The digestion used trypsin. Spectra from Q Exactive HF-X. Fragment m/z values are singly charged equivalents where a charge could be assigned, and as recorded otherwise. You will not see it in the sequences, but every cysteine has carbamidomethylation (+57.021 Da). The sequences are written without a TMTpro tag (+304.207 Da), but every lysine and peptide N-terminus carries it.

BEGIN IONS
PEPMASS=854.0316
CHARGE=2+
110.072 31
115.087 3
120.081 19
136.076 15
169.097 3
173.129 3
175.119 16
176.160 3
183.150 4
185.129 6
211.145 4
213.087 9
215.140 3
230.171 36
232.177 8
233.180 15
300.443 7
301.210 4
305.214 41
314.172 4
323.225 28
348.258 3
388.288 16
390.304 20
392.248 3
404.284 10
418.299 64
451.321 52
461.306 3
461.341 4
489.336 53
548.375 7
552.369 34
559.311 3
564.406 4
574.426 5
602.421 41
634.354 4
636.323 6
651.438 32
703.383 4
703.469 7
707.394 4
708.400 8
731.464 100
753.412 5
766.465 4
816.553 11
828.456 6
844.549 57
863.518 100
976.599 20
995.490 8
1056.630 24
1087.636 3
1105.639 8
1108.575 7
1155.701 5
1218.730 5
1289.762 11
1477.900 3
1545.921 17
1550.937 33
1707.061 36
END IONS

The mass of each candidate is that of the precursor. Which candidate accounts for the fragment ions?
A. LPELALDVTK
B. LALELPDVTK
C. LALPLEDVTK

Selected: B, LALELPDVTK.

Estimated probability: 99%
Fragment ions:
y1: 451.321
y2: 552.369
y3: 651.438
y4: 766.465
y5: 863.518
y6: 976.599
y7: 1105.639
y8: 1218.730
y9: 1289.762
b1: 418.299
b2: 489.336
b3: 602.421
b4: 731.464
b5: 844.549
b7: 1056.630
b8: 1155.701
y7-H2O: 1087.636
a1: 390.304
a2: 461.341
a3: 574.426
a4: 703.469
a5: 816.553
precursor: 1707.061
int LP-CO: 183.150
int AL: 185.129
int LP: 211.145
int PD: 213.087
int ALE: 314.172
cleaved tag: 305.214